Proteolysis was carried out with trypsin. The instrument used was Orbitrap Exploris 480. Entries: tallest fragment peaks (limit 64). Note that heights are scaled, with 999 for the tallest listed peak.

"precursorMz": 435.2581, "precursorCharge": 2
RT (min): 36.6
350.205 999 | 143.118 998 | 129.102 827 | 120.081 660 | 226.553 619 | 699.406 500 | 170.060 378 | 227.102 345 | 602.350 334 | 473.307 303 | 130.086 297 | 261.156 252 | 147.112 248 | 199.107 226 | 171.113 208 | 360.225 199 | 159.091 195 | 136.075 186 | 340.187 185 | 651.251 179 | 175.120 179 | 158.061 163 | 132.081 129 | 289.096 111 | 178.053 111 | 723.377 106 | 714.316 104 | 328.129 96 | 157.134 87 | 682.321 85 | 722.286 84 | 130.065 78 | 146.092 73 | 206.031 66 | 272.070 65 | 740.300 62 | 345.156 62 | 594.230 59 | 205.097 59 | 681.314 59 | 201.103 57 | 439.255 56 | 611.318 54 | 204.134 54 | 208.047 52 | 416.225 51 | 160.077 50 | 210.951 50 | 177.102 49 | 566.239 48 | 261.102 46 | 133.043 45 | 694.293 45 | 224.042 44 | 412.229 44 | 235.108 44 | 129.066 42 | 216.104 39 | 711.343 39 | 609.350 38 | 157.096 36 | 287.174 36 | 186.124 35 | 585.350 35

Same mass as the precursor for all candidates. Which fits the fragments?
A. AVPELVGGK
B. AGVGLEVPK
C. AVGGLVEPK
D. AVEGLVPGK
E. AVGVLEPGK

Answer A: AVPELVGGK. How many b and y ions does each candidate match? 9 for A, 3 for B, 5 for C, 5 for D and 5 for E.

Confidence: 0.99
Annotated peaks: [(129.10, "y1-18"), (130.09, "y1-17"), (143.12, "a2"), (147.11, "y1"), (157.10, "int. VG"), (171.11, "b2"), (186.12, "y2-18"), (199.11, "int. PE-28"), (204.13, "y2"), (227.10, "int. PE"), (261.16, "y3"), (340.19, "int. PEL"), (350.21, "y7^2"), (360.23, "y4"), (439.26, "int. VPEL"), (473.31, "y5"), (602.35, "y6"), (699.41, "y7")]